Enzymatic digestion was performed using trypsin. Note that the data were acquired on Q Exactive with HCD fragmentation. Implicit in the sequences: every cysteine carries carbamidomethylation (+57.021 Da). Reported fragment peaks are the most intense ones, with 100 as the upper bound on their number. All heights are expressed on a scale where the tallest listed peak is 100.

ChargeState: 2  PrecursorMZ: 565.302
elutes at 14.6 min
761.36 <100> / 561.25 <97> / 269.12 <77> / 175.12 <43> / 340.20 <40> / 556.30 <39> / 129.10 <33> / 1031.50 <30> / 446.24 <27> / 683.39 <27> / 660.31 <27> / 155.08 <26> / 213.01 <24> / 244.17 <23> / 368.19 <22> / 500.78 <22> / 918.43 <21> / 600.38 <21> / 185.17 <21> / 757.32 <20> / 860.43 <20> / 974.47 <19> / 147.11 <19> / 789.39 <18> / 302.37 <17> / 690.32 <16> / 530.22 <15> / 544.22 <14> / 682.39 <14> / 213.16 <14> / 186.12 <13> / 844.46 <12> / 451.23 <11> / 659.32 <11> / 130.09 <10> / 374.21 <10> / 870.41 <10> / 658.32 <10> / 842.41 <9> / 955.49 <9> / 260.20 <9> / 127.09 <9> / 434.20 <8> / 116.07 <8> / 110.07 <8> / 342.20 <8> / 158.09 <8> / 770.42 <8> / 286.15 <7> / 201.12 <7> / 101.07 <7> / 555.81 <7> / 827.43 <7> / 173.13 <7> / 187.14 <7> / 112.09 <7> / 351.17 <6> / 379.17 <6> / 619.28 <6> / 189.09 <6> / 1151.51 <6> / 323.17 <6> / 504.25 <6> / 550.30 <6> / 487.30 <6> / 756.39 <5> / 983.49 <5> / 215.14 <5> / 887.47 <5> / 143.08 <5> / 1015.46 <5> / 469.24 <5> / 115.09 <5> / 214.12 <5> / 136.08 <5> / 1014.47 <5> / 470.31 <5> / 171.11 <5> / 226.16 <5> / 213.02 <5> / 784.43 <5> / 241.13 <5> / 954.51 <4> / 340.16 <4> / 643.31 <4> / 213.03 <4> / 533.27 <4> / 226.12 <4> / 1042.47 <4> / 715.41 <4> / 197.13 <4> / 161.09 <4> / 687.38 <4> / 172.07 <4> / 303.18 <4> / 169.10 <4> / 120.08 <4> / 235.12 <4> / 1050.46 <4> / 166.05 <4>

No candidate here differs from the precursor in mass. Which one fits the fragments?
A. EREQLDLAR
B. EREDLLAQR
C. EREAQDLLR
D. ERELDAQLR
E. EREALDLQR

Option B.

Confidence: 0.99
Ion assignments: 175.12 [y1]; 303.18 [y2]; 374.21 [y3]; 487.30 [y4]; 600.38 [y5]; 715.41 [y6]; 844.46 [y7]; 500.78 [y8++]; 286.15 [b2]; 530.22 [b4]; 643.31 [b5]; 756.39 [b6]; 827.43 [b7]; 955.49 [b8]; 158.09 [y1-NH3]; 269.12 [b2-NH3]; 469.24 [b8-H2O++]; 556.30 [parent-H2O++]; 342.20 [int. DLL]; 101.07 [imm(Q)]; 112.09 [imm(R-NH3)]